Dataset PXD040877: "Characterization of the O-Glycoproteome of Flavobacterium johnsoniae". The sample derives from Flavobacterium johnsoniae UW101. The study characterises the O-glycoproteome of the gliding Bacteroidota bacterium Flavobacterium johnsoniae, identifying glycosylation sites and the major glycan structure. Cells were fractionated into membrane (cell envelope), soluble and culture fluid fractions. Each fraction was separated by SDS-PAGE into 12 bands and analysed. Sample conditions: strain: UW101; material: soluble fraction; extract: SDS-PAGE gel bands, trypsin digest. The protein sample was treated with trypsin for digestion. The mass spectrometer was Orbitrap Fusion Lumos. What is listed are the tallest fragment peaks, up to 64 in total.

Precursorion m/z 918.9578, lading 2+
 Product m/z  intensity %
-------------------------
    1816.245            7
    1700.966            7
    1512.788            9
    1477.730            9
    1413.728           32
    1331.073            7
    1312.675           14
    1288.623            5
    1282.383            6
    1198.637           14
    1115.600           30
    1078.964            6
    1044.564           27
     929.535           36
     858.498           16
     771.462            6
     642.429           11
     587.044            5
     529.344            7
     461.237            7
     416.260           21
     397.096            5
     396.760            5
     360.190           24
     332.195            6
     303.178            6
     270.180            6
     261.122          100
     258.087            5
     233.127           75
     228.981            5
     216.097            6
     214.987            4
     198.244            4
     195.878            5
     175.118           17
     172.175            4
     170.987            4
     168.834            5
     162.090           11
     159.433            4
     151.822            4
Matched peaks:
175.118  y1
303.178  y2
416.260  y3
529.344  y4
642.429  y5
771.462  y6
858.498  y7
929.535  y8
1044.564  y9
1115.600  y10
1477.730  y13
261.122  b2
360.190  b3
461.237  b4
1198.637  y11-64
1312.675  y12-64
1413.728  y13-64
1512.788  y14-64
162.090  a1
233.127  a2
332.195  a3
216.097  int TN
Best hit: [Delta:H(2)C(2)]-YAVTNM[Oxidation]ADASELILQR
Assignment confidence: high, 90%
PTMs: an acetaldehyde adduct on the N-terminus and oxidation on M6
Calculated mass: 1835.9087 Da
Mass error: -4.2 ppm
Matched intensity: 82%
Backbone bonds with an ion: 13 of 15
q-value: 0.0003
Organism: Flavobacterium johnsoniae
Measured neutral mass: 1835.901 Da
Order not fixed by the main ion series: Y1-A2, N5-M6